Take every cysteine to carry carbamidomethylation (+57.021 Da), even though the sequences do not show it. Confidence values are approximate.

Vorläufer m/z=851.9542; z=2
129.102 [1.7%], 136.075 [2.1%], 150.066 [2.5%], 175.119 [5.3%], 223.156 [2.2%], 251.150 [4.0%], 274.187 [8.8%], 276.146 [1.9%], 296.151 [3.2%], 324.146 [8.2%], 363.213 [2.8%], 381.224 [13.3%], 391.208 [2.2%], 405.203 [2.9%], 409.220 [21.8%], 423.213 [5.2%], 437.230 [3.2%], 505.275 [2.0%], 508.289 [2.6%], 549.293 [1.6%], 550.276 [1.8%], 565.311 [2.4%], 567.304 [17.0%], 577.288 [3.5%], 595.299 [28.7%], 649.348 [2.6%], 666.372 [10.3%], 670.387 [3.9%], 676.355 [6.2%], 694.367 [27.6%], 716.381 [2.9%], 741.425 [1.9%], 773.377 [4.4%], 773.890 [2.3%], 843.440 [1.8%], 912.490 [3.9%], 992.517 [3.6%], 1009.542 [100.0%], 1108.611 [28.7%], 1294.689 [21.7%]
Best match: GTLHWVPGNAPVAEVR
Confidence: firm
Not ruled out: -
Error: -0.7 ppm; Explained intensity: 92%; Backbone bonds with an ion: 9 of 15; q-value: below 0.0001; Protein: Glutamine--tRNA ligase (glnS, Q1D9U0); Protein's organism: Myxococcus xanthus
Peak labels:
- 175.119: y1
- 274.187: y2
- 670.387: y6
- 741.425: y7
- 912.490: y9
- 1009.542: y10
- 505.275: y10++
- 1108.611: y11
- 1294.689: y12
- 716.381: y13++
- 409.220: b4
- 595.299: b5
- 694.367: b6
- 992.517: y10-NH3
- 391.208: b4-H2O
- 577.288: b5-H2O
- 676.355: b6-H2O
- 381.224: a4
- 567.304: a5
- 666.372: a6
- 843.440: p-NH3++
- 223.156: int(LH-CO)
- 251.150: int(LH)
- 296.151: int(HW-CO)
- 324.146: int(HW)
- 423.213: int(HWV)
- 437.230: int(LHW)

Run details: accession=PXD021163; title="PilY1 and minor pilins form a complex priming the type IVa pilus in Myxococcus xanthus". organism=Myxococcus xanthus DK 1622. Sample conditions: strain: DK1622 derivative. Digestion was done with trypsin. The mass spectrometer used for acquisition was Q Exactive.